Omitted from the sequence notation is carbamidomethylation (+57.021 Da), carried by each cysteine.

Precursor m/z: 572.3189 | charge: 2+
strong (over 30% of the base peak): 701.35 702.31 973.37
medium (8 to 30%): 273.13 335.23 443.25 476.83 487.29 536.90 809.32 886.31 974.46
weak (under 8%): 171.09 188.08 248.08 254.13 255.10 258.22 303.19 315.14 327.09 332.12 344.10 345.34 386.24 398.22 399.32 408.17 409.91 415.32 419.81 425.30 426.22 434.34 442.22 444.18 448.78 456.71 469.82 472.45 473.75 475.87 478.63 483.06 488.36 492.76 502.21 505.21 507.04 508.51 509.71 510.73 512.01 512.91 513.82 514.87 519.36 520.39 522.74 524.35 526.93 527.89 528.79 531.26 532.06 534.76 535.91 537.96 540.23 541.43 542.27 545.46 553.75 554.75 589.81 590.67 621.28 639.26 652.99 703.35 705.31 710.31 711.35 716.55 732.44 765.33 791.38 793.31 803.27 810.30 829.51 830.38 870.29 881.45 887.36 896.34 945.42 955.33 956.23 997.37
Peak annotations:
y7	701.35
y7+i	702.31
y10	973.37
b5	443.25
y3	335.23
y10+i	974.46
y9	886.31
b9	809.32
y10^2 or y5-18	487.29
y11^2	536.90
y4	434.34
b8	710.31
y5	505.21
y8	829.51
b5-17	426.22
b5+i	444.18
b2	171.09
b7	639.26
y9+i	887.36
b3	258.22
y2	248.08
b9+i	810.30
b9-18	791.38
b8+i	711.35
y8+i	830.38
Rank 1: AVSGQPVAVSTK
Confidence in the match: 0.99
Mods: none
Chemical formula: C49H86N14O17
Calculated mass: 1142.6295 Da
Error: -5.5 ppm
Matched intensity: 63%
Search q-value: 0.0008
Protein match: Alpha-1,4-glucan:maltose-1-phosphate maltosyltransferase (glgE, Q88FM9)
Location: 39-50
Precursor neutral mass: 1142.623 Da
Order taken from the database: P6-V7, T11-K12

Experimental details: Organism: Pseudomonas putida KT2440. Conditions of this sample: strain: KT2440; material: PHA granules; medium: M63 nitrogen-limited minimal medium with 15 mM sodium octanoate; time: 24 hours; extract: glycerol gradient granule isolation. Digestion: trypsin. Mass spectrometer: LTQ Orbitrap Velos. Fragmentation method: CID. Fragment tolerance: 0.5 m/z.